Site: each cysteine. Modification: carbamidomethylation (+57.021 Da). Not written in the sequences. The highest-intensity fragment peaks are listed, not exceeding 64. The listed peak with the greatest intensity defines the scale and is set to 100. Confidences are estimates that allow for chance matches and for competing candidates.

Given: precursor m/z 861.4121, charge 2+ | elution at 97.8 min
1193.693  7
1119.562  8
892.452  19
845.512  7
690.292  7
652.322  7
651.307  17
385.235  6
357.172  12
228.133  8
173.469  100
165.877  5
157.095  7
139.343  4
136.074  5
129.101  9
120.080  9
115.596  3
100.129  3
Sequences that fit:
1) (carb)-IAEMDNILQGSCSLK [toss-up]
Peak labels: 129.101: a1 | 157.095: b1 | 228.133: b2 | 357.172: b3 | 651.307: y6 | 892.452: y8 | 1119.562: y10

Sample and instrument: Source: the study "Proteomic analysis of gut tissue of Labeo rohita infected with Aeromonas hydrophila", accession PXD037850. Taxonomy: Labeo rohita. Experimental condition: material: intestine tissue; treatment: vehicle (PBS injection); time: 48 hours post infection. The peptides result from digestion with trypsin. Spectra were recorded on Orbitrap Fusion using HCD fragmentation.